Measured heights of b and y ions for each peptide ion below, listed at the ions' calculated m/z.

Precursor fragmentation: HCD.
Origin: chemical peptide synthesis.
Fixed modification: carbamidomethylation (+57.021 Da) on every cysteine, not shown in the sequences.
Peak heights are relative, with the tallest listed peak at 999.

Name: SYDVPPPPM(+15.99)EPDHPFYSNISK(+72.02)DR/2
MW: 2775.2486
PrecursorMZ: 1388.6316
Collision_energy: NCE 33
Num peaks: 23
175.12 255 y1
251.10 214 b2
290.15 31 y2
366.13 999 b3
465.20 79 b4
490.26 25 y3
562.25 113 b5
577.29 85 y4
659.30 76 b6
690.38 25 y5
804.42 39 y6
824.39 54 y13++
891.45 90 y7
1010.96 92 y16++
1054.52 68 y8
1059.48 472 y17++
1108.01 340 y18++
1156.54 621 y19++
1201.58 37 y9
1298.64 500 y10
1435.70 621 y11
1647.78 230 y13
1776.82 29 y14

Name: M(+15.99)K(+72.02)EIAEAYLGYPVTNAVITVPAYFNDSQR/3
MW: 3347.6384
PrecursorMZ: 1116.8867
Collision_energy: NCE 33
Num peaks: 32
175.12 77 y1
348.16 110 b2
390.21 108 y3
477.20 113 b3
505.24 13 y4
512.74 21 b8++
549.25 48 y9++
569.28 13 b9++
590.29 104 b4
597.79 35 b10++
598.79 11 y10++
619.28 33 y5
661.32 60 b5
766.35 36 y6
790.37 37 b6
861.40 91 b7
920.45 70 b16++
929.41 47 y7
1000.45 28 y8
1024.47 78 b8
1097.50 999 y9
1137.55 55 b9
1194.57 78 b10
1196.57 129 y10
1297.62 235 y11
1357.63 104 b11
1410.70 213 y12
1436.73 19 y26++
1509.77 77 y13
1580.81 17 y14
1694.85 16 y15
1795.90 15 y16

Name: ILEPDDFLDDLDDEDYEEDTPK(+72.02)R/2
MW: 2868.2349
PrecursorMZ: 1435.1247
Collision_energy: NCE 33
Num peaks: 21
175.12 392 y1
227.18 291 b2
356.22 72 b3
375.24 29 y2
472.29 638 y3
573.34 999 y4
683.32 42 b6
688.36 244 y5
817.41 296 y6
830.39 87 b7
943.48 37 b8
946.45 223 y7
1109.51 491 y8
1224.54 264 y9
1257.52 73 y20++
1353.58 312 y10
1468.61 244 y11
1583.63 321 y12
1696.72 221 y13
1811.75 129 y14
1926.77 139 y15

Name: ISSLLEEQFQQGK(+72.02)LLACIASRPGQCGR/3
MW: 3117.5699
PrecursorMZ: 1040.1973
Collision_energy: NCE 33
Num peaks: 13
175.12 131 y1
201.12 190 b2
288.16 296 b3
401.24 231 b4
415.71 56 y7++
514.32 45 b5
643.37 23 b6
772.41 25 b7
780.90 52 b13++
1066.06 237 b18++
1175.59 121 b10
1303.65 999 b11
1360.67 532 b12

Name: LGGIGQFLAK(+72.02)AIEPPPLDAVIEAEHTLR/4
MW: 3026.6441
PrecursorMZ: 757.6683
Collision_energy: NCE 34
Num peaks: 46
171.11 32 b2
175.12 68 y1
228.13 58 b3
263.66 19 y4++
288.20 21 y2
341.22 32 b4
363.70 11 y6++
389.25 55 y3
398.24 14 b5
428.22 15 y7++
484.76 17 y8++
488.60 15 y13+++
520.95 126 y14+++
526.30 132 b6
526.31 132 y4
529.31 59 b10++
553.30 147 y15+++
564.82 18 b11++
569.81 12 y10++
627.33 27 y11++
655.35 79 y5
673.37 69 b7
683.87 30 y12++
724.40 10 y19+++
726.39 154 y6
732.40 185 y13++
780.92 999 y14++
782.94 23 b15++
786.45 64 b8
829.45 906 y15++
831.47 29 b16++
855.43 197 y7
857.49 119 b9
945.52 28 b18++
968.52 298 y8
1030.57 11 b20++
1057.60 67 b10
1067.58 113 y9
1128.64 149 b11
1138.62 180 y10
1241.73 9 b12
1253.65 146 y11
1366.73 44 y12
1463.79 277 y13
1560.84 95 y14
1657.89 23 y15

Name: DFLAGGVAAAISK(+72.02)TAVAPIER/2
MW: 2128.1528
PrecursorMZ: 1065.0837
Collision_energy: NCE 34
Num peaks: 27
175.12 438 y1
263.10 479 b2
304.16 95 y2
376.19 338 b3
447.22 97 b4
504.25 38 b5
514.30 852 y4
561.27 243 b6
585.34 905 y5
660.34 159 b7
684.40 209 y6
731.37 130 b8
755.44 283 y7
802.41 159 b9
856.49 330 y8
873.45 156 b10
986.53 43 b11
1056.60 215 y9
1143.64 999 y10
1256.72 580 y11
1327.76 688 y12
1398.80 586 y13
1469.83 841 y14
1568.90 128 y15
1625.92 103 y16
1682.94 243 y17
1753.98 85 y18

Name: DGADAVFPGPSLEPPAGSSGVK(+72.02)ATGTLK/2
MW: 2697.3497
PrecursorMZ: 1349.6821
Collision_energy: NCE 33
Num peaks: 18
147.11 45 y1
244.09 112 b3
359.12 141 b4
418.27 58 y4
430.16 319 b5
519.31 73 y5
529.23 137 b6
590.35 44 y6
676.29 60 b7
721.90 97 y15++
790.47 58 y7
1012.04 199 y21++
1085.57 99 y22++
1120.62 39 y11
1177.64 87 y12
1345.73 119 y14
1442.78 999 y15
1571.83 96 y16

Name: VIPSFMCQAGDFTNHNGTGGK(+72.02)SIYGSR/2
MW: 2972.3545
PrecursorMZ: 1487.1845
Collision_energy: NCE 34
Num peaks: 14
175.12 280 y1
319.17 407 y3
482.24 523 y4
595.32 145 y5
682.35 256 y6
939.49 193 y8
996.51 445 y9
1097.56 247 y10
1154.58 690 y11
1268.62 999 y12
1405.68 495 y13
1519.72 229 y14
1620.77 209 y15
1767.84 411 y16

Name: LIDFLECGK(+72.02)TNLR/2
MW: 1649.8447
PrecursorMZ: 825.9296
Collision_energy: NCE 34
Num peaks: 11
175.12 295 y1
227.18 435 b2
288.20 133 y2
342.20 999 b3
402.25 169 y3
489.27 264 b4
503.29 371 y4
602.35 40 b5
703.41 132 y5
731.40 26 b6
760.43 744 y6

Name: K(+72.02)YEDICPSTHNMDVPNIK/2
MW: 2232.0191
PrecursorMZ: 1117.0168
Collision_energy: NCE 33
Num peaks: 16
147.11 135 y1
260.20 191 y2
364.19 452 b2
374.24 160 y3
471.29 999 y4
493.23 361 b3
570.36 290 y5
608.26 549 b4
628.31 43 y11++
676.84 47 y12++
685.39 62 y6
721.34 79 b5
816.43 46 y7
930.47 112 y8
1067.53 129 y9
1352.66 350 y12

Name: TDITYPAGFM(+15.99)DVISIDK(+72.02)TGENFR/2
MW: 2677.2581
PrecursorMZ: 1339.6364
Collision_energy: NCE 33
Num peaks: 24
175.12 115 y1
217.08 298 b2
322.19 77 y2
330.17 232 b3
431.21 269 b4
436.23 178 y3
565.27 51 y4
594.28 46 b5
622.29 260 y5
723.34 238 y6
783.39 47 y13++
819.39 43 b8
923.46 834 y7
1038.49 519 y8
1043.00 100 y18++
1124.53 36 y19++
1151.57 209 y9
1238.60 999 y10
1351.69 575 y11
1450.75 295 y12
1565.78 200 y13
1712.82 31 y14
1916.91 30 y16
1987.94 27 y17